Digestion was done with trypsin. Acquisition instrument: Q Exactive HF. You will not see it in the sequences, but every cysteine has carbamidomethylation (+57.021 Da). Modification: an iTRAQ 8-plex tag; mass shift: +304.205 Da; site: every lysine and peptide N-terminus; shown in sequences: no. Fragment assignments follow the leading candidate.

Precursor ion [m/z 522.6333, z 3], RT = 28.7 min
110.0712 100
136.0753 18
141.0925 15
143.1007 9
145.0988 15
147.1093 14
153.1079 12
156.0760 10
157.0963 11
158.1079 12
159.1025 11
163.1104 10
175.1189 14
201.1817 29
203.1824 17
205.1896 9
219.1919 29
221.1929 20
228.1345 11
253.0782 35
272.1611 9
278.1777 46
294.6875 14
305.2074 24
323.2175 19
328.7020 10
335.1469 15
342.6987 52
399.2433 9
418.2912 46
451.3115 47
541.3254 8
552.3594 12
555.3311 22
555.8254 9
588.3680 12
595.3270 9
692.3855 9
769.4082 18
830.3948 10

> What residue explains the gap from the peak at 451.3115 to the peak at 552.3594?
Between the peaks lies a gap of 101.0479, matching threonine (T), for which the residue mass is 101.0477.

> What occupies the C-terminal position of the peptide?
K (lysine).

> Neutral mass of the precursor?
1564.878 Da [(m/z − 1.00728) × 3].

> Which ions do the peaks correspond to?
y1 at 451.3115; y2 at 552.3594; y4 at 769.4082; b1 at 418.2912; b2²⁺ at 278.1777; b3²⁺ at 342.6987; b4²⁺ at 399.2433; Imm-H at 110.0712; intact tag at 305.2074

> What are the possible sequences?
{"LHELGCTK": "99%"}

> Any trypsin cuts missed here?
None were missed.